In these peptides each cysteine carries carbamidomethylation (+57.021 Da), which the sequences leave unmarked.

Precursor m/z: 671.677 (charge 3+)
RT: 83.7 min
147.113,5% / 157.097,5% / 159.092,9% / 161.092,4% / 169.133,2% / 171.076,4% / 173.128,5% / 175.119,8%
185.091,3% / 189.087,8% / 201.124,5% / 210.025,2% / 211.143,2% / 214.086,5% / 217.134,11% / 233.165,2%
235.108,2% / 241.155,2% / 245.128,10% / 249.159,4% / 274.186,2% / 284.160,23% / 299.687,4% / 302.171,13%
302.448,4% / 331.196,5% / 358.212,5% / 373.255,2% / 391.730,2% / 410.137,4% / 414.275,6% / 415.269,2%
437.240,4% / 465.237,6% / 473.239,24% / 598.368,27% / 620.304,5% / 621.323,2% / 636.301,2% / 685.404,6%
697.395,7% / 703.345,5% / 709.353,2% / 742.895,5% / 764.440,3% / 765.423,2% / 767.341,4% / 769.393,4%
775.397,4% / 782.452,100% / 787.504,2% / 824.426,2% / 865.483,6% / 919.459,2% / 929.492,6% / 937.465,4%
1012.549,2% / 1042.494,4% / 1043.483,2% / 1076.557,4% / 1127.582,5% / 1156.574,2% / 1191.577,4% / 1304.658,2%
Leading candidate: TSIYPFLDFM[Oxidation]PSPQVVR - 99%
Elemental formula: C94H141N21O26S; Calculated monoisotopic mass: 2012.0077 Da; Protein match: Biotinidase (BTD, P43251); Order not fixed by the main ion series: T1-S2, P5-F6, P13-Q14
Peak labels: [(157.097, "int PS-CO"), (161.092, "a2"), (171.076, "b2-H2O"), (173.128, "int SI-CO"), (175.119, "y1"), (185.091, "int PS"), (189.087, "b2"), (201.124, "int SI"), (217.134, "int PF-CO"), (245.128, "int PF"), (274.186, "y2"), (284.160, "b3-H2O"), (299.687, "y5++"), (302.171, "b3"), (358.212, "int PFL"), (373.255, "y3"), (391.730, "y7++"), (410.137, "int DFM[Oxidation]"), (437.240, "a4"), (465.237, "b4"), (473.239, "int PFLD"), (598.368, "y5"), (620.304, "int PFLDF"), (685.404, "y6"), (709.353, "b6"), (764.440, "y7-H2O"), (765.423, "y7-NH3"), (767.341, "int PFLDFM[Oxidation]"), (782.452, "y7"), (919.459, "b8-H2O"), (929.492, "y8"), (937.465, "b8"), (1076.557, "y9"), (1127.582, "y10-CH4SO"), (1191.577, "y10"), (1304.658, "y11")]

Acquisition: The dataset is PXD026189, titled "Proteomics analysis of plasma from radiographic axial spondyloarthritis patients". Material from Homo sapiens was analysed. The sample: material: depleted plasma; treatment: adalimumab; clinical group: axial spondyloarthritis, non-responder. The protein sample was treated with trypsin for digestion. The spectra were recorded on Q Exactive HF.